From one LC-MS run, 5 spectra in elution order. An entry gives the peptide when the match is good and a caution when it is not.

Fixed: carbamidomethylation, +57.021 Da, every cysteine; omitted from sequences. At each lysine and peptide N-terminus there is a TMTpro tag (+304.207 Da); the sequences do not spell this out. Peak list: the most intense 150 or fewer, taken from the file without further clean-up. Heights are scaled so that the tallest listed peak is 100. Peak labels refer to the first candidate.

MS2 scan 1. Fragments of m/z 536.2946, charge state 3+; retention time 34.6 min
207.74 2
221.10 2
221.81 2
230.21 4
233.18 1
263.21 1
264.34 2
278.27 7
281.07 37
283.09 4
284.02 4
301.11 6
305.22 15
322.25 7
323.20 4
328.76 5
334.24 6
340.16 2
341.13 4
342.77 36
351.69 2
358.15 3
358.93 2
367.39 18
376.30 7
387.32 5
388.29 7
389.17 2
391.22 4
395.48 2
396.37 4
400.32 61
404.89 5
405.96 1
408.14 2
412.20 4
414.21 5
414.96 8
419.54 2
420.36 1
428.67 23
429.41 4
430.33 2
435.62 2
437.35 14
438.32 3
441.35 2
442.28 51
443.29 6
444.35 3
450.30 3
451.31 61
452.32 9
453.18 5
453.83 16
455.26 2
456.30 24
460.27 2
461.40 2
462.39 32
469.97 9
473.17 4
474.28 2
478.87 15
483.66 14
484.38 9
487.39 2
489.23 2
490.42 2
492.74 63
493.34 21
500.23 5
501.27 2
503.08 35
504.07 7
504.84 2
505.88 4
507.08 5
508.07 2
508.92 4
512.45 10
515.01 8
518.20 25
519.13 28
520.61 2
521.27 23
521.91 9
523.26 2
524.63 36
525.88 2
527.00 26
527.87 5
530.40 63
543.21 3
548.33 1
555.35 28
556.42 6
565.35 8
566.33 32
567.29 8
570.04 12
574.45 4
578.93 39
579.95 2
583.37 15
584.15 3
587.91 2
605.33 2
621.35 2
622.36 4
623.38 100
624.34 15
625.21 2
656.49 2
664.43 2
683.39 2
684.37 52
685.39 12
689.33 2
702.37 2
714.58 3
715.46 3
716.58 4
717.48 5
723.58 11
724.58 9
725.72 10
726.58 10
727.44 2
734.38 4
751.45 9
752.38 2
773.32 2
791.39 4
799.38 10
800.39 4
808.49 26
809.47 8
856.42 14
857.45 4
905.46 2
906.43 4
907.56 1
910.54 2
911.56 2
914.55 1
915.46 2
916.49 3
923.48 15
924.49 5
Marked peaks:
451.31  y(1) +K
566.33  y(2) +D
623.38  y(3) +G
751.45  y(4) +Q
808.49  y(5) +G
923.48  y(6) +N(deam)
462.39  y(6) 2+
527.00  y(7) 2+ +E
583.37  y(8) 2+ +I
442.28  b(1) +H
555.35  b(2) +I
684.37  b(3) +E
342.77  b(3) 2+
799.38  b(4) +N(deam)
400.32  b(4) 2+
856.42  b(5) +G
428.67  b(5) 2+
492.74  b(6) 2+ +Q
521.27  b(7) 2+ +G
578.93  b(8) 2+ +D
367.39  y(4)-H2O 2+
512.45  b(7)-H2O 2+
530.40  parent-H2O 3+
443.29  b(1) isotope
452.32  y(1) isotope
556.42  b(2) isotope
567.29  y(2) isotope
624.34  y(3) isotope
685.39  b(3) isotope
752.38  y(4) isotope
800.39  b(4) isotope
809.47  y(5) isotope
857.45  b(5) isotope
924.49  y(6) isotope
First choice: HIEN(deam)GQGDK (near certain, 99%)
Error: +0.7 ppm
From protein: Acyl-CoA synthetase short-chain family member 3, mitochondrial (Acss3, A0A0G2K047)
Protein positions: 116-124

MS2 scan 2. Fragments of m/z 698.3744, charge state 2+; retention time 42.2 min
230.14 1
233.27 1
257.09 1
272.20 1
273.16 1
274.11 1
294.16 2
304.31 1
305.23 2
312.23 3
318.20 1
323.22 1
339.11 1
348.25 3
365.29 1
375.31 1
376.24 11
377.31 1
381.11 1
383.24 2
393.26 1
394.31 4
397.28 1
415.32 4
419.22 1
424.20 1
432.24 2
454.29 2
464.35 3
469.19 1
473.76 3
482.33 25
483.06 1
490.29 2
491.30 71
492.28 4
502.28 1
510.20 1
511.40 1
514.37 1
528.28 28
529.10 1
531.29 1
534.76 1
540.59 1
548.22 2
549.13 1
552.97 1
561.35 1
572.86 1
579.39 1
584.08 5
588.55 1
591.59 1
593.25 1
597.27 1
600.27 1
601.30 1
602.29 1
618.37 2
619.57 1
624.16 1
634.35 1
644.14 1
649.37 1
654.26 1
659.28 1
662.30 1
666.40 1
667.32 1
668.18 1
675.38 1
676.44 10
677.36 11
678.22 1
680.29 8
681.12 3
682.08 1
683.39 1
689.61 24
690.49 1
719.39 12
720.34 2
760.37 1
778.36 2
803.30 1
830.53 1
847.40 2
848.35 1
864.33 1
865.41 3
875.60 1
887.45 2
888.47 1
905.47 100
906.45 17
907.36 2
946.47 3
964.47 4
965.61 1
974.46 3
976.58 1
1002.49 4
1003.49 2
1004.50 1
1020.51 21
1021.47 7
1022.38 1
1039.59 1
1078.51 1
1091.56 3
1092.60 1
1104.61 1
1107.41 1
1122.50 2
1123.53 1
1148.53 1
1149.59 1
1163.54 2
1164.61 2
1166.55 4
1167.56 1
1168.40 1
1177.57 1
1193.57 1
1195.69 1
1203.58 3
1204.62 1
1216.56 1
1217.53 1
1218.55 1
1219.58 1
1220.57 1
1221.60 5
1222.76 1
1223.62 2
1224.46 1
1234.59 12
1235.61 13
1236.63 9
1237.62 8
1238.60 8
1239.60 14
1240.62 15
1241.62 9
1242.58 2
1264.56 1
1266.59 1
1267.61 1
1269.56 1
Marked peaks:
618.37  y(6)
719.39  y(7) +T
905.47  y(9) +GE
1020.51  y(10) +N(deam)
376.24  b(1) +A
491.30  b(2) +N(deam)
548.22  b(3) +G
677.36  b(4) +E
865.41  b(6) +TS
964.47  b(7) +V
1021.47  b(8) +G
1221.60  b(10) +TV
415.32  y(4)-NH3
1002.49  y(10)-H2O
847.40  b(6)-H2O
946.47  b(7)-H2O
1203.58  b(10)-H2O
348.25  a(1)
689.61  parent-H2O 2+
377.31  b(1) isotope
492.28  b(2) isotope
549.13  b(3) isotope
619.57  y(6) isotope
678.22  b(4) isotope
720.34  y(7) isotope
906.45  y(9) isotope
965.61  b(7) isotope
1022.38  b(8) isotope
1222.76  b(10) isotope
First choice: AN(deam)GETSVGTVR (near certain, 99%)
Error: +1.2 ppm
From protein: Sodium/calcium exchanger 2 (Slc8a2, P48768)
Protein positions: 112-122

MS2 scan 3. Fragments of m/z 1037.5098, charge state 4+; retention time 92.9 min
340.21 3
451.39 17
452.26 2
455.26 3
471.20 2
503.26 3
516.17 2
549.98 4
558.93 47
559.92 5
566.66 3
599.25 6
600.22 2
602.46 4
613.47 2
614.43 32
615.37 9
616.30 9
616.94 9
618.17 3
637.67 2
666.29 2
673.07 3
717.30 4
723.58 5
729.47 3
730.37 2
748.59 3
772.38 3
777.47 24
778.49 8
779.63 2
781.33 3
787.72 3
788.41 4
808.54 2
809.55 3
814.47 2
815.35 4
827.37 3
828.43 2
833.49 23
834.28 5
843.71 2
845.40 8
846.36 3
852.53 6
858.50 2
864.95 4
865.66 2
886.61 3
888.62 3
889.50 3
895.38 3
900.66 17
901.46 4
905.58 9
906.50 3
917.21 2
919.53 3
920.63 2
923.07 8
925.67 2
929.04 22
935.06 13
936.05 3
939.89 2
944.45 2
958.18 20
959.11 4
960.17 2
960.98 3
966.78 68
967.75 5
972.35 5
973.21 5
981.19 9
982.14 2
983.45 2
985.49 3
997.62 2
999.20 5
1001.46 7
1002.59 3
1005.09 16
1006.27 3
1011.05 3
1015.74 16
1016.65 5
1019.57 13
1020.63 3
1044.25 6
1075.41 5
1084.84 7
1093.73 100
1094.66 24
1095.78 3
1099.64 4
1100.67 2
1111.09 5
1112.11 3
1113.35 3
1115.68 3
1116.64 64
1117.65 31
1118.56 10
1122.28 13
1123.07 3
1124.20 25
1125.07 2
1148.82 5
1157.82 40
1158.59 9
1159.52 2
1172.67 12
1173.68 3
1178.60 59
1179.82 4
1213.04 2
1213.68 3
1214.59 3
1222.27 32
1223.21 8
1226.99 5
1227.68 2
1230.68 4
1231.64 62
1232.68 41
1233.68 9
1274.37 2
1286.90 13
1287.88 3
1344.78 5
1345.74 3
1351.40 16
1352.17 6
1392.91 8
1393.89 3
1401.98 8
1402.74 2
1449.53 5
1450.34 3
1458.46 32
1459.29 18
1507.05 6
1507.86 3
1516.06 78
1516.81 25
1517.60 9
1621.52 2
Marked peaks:
451.39  y(1) +K
614.43  y(2) +Y
777.47  y(3) +Y
905.58  y(4) +Q
1019.57  y(5) +N
1116.64  y(6) +P
558.93  y(6) 2+
1231.64  y(7) +D
616.30  y(7) 2+
1344.78  y(8) +L
981.19  y(14) 2+
900.66  b(15) 2+
958.18  b(16) 2+ +D
1099.64  y(6)-NH3
1213.68  y(7)-H2O
1115.68  b(8)-NH3
452.26  y(1) isotope
615.37  y(2) isotope
778.49  y(3) isotope
906.50  y(4) isotope
1020.63  y(5) isotope
1100.67  y(6)-NH3 isotope
1117.65  y(6) isotope
1214.59  y(7)-H2O isotope
1232.68  y(7) isotope
1345.74  y(8) isotope
First choice: QLNQTTAAAATN(deam)HTADNGVGAEEETLDPNQYYK as its M+2 isotope (likely, 75%); else QLNQTTAAAATNHTADN(deam)GVGAEEETLDPNQYYK as its M+2 isotope (long shot, 15%)

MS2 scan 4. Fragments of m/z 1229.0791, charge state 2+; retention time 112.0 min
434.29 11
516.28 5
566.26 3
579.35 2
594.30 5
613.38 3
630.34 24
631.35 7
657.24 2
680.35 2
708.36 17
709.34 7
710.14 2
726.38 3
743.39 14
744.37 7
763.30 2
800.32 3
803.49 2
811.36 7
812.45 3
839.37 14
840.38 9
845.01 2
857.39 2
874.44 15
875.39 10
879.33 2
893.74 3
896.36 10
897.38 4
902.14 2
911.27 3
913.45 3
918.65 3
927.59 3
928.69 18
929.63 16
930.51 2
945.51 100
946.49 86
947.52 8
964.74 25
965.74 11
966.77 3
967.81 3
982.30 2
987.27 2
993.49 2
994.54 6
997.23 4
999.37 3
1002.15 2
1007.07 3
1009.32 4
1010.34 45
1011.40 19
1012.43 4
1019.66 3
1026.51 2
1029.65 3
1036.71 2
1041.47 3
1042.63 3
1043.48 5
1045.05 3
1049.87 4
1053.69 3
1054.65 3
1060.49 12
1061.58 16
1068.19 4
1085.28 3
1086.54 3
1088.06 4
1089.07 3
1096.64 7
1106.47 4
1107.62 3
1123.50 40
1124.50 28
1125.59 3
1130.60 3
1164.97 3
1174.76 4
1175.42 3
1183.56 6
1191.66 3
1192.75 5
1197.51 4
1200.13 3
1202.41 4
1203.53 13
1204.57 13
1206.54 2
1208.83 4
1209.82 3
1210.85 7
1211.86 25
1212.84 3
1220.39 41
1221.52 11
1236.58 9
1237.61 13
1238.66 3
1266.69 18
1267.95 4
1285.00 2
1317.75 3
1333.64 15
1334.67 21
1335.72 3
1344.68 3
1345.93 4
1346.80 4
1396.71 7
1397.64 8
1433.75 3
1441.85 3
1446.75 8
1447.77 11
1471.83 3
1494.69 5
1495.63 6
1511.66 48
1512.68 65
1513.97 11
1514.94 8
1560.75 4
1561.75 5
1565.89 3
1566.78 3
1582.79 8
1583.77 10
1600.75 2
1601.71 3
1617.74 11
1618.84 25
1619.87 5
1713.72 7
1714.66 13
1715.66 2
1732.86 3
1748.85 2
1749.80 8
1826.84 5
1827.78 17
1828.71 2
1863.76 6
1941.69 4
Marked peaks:
516.28  y(4)
630.34  y(5) +N
743.39  y(6) +I
874.44  y(7) +M
945.51  y(8) +A
1060.49  y(9) +D
1333.64  y(11) +IC
1446.75  y(12) +L
1561.75  y(13) +N(deam)
1618.84  y(14) +G
1749.80  y(15) +M
1863.76  y(16) +N
434.29  b(1) +E
594.30  b(2) +C
708.36  b(3) +N
839.37  b(4) +M
896.36  b(5) +G
1011.40  b(6) +N(deam)
1124.50  b(7) +L
1237.61  b(8) +I
1397.64  b(9) +C
1512.68  b(10) +D
1583.77  b(11) +A
1714.66  b(12) +M
1827.78  b(13) +I
726.38  y(6)-NH3
857.39  y(7)-NH3
1043.48  y(9)-NH3
1203.53  y(10)-NH3
1600.75  y(14)-H2O
1601.71  y(14)-NH3
879.33  b(5)-NH3
993.49  b(6)-H2O
1106.47  b(7)-H2O
1494.69  b(10)-H2O
1495.63  b(10)-NH3
566.26  a(2)
680.35  a(3)
811.36  a(4)
1220.39  parent-H2O 2+
631.35  y(5) isotope
709.34  b(3) isotope
744.37  y(6) isotope
840.38  b(4) isotope
875.39  y(7) isotope
897.38  b(5) isotope
1125.59  b(7) isotope
1238.66  b(8) isotope
1619.87  y(14) isotope
1715.66  b(12) isotope
1828.71  b(13) isotope
First choice: ECNMGN(deam)LICDAMINNNLR (very likely, 85%)
Error: +7.9 ppm
From protein: 5'-nucleotidase (Nt5e, P21588)
Protein positions: 359-376

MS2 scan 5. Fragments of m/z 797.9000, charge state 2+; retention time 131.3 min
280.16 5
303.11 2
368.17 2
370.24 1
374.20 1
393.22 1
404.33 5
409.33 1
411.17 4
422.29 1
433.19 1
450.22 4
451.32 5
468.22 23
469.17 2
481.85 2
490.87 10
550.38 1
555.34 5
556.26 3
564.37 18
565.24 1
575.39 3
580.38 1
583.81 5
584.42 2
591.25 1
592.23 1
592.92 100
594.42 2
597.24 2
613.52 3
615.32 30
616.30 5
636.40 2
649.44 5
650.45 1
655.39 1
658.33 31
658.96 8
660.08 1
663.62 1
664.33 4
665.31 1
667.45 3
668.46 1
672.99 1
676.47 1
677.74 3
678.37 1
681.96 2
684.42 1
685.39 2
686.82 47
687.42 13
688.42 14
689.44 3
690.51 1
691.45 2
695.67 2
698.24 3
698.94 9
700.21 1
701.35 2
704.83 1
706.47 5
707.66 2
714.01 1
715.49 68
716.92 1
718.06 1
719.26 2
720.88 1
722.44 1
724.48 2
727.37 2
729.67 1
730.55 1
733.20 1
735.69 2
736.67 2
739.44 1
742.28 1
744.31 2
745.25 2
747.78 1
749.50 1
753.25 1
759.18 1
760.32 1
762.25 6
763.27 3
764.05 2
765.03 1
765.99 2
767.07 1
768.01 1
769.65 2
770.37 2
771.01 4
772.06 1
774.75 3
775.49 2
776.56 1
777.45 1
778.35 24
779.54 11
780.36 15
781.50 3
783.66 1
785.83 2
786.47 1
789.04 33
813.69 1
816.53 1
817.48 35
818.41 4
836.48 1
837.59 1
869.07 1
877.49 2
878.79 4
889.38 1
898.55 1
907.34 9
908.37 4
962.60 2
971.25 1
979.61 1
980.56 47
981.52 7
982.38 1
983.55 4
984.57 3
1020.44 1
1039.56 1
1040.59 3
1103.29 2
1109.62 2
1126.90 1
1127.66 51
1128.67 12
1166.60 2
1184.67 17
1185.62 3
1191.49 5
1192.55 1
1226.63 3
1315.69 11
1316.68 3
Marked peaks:
280.16  y(3) +GGF
411.17  y(4) +M
468.22  y(5) +G
615.32  y(6) +F
778.35  y(7) +Y
907.34  y(8) +E
1191.49  y(11) +GNI
404.33  b(1) +V
575.39  b(3) +GN
688.42  b(4) +I
817.48  b(5) +E
980.56  b(6) +Y
1127.66  b(7) +F
1184.67  b(8) +G
1315.69  b(9) +M
450.22  y(5)-H2O
962.60  b(6)-H2O
1109.62  b(7)-H2O
789.04  parent-H2O 2+
469.17  y(5) isotope
616.30  y(6) isotope
689.44  b(4) isotope
779.54  y(7) isotope
818.41  b(5) isotope
908.37  y(8) isotope
981.52  b(6) isotope
1128.67  b(7) isotope
1185.62  b(8) isotope
1192.55  y(11) isotope
1316.68  b(9) isotope
First choice: VGNIEYFGMGGF (near certain, 99%)
Error: +2.0 ppm
From protein: Sodium/potassium-transporting ATPase subunit beta-1 (Atp1b1, P07340)
Protein positions: 225-236

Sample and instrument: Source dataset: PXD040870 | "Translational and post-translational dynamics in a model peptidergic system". Sample: Rattus norvegicus. Proteome and phosphoproteome of rat supraoptic nucleus (neuronal cell bodies) and neurointermediate lobe (axonal terminals) were compared between control rats and rats water-deprived for 48 hours. Samples were TMTpro 16-plex labelled, pooled and fractionated by high pH reversed-phase chromatography before LC-MS/MS. Sample details: strain: Sprague Dawley; material: supraoptic nucleus (neuronal cell bodies); group: treatments mixed within TMT plex: control and 48 h water deprivation; fraction: 12. Cleaved with trypsin. Acquisition details: instrument Orbitrap Fusion Lumos, fragmentation CID. The fragment scans are low resolution (about ±0.5 m/z).